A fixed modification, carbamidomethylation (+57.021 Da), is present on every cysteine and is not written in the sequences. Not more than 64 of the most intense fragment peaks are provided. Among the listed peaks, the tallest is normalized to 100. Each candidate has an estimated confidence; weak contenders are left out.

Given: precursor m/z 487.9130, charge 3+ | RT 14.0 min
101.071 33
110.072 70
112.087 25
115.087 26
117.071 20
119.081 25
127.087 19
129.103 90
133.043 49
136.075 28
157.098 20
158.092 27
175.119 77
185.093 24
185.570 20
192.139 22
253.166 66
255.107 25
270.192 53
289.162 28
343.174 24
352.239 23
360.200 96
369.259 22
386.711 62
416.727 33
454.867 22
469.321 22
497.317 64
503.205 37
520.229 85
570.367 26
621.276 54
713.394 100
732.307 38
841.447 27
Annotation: imm(Q) 101.071, imm(R-NH3) 112.087, b_2-NH3^2 127.087, imm(C(cam)) 133.043, y_1-NH3 158.092, y_1 175.119, b_2-NH3 253.166, b_2 270.192, y_2 289.162, y_3-NH3 343.174, b_3-NH3 352.239, y_3 360.200, b_3 369.259, a_4 469.321, b_4 497.317, y_4-NH3 503.205, y_4 520.229, y_5 621.276, b_6 713.394, y_6-NH3 732.307, b_7 841.447
Sequence: LRVQTDQTCANR 0.99
Monoisotopic mass: 1460.7154 Da; Error: +1.2 ppm; Cleavages seen: 9 of 11; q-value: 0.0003; Order not shown by the fragments: L1-R2, T5-D6

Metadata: Source organism: Rattus rattus. Experimental condition: material: limb bone; extract: acid-insoluble guanidine hydrochloride extract. Proteolysis was carried out with trypsin. The instrument used was Q Exactive HF.